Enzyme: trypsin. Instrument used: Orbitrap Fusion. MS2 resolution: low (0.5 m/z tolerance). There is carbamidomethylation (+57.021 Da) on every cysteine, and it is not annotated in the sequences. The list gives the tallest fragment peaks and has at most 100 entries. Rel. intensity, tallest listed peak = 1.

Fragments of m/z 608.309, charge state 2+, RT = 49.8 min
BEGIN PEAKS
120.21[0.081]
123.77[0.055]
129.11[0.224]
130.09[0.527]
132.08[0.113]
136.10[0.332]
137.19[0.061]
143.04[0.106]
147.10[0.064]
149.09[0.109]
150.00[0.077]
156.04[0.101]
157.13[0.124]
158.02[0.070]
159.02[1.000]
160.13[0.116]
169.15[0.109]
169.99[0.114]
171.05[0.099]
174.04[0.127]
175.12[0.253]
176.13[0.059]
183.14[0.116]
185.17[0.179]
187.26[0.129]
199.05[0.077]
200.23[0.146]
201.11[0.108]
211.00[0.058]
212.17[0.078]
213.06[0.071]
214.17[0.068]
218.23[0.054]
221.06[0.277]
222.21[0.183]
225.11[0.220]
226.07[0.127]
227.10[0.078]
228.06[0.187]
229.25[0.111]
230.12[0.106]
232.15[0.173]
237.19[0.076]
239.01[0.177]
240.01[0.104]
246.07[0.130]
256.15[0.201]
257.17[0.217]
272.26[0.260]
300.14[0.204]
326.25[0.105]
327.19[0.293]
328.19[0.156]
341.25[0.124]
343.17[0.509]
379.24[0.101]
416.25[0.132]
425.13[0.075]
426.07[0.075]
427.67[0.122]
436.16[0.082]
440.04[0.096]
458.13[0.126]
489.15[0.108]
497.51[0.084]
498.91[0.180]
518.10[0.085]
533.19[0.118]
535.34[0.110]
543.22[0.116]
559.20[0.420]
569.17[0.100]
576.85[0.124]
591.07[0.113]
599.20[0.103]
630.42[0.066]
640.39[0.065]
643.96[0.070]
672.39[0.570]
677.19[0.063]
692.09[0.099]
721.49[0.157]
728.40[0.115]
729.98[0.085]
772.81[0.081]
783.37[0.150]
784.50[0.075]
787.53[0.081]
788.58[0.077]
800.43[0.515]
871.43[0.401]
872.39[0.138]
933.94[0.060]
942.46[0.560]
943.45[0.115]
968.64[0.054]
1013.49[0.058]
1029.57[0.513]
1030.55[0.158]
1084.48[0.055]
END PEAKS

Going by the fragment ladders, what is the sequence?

Neutral precursor mass: 1214.603 Da, from m/z 608.309 at charge 2+.

y series, reading in from the C-terminus, initial value water plus a proton (19.018):
y1 175.12: +156.10 = R
y2 272.26: +97.14 = P
y3 343.17: +70.91 = A
y4 458.13: +114.96 = D
y5 559.20: +101.07 = T
y6 672.39: +113.19 = L/I
y7 800.43: +128.04 = K/Q
y8 871.43: +71.00 = A
y9 942.46: +71.03 = A
y10 1029.57: +87.11 = S
Intact peptide (MH+) less the final y ion: 186.04 = W

Matched peptide: WSAAQLTDAPR. Calculated mass: 1214.604 Da. The steps do not tell L from I or K from Q, so the letters chosen there are not shown by the ladders.

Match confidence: confident
Annotated peaks:
| m/z | ion |
|---|---|
| 157.13 | y1-H2O |
| 175.12 | y1 |
| 246.07 | a2 |
| 256.15 | b2-H2O |
| 272.26 | y2 |
| 327.19 | b3-H2O |
| 343.17 | y3 |
| 416.25 | b4 |
| 458.13 | y4 |
| 559.20 | y5 |
| 599.20 | parent-H2O++ |
| 640.39 | b6-NH3 |
| 672.39 | y6 |
| 783.37 | y7-NH3 |
| 784.50 | y7-NH3 M+1 |
| 800.43 | y7 |
| 871.43 | y8 |
| 872.39 | y8 M+1 |
| 942.46 | y9 |
| 943.45 | y9 M+1 |
| 1013.49 | a10 |
| 1029.57 | y10 |
| 1030.55 | y10 M+1 |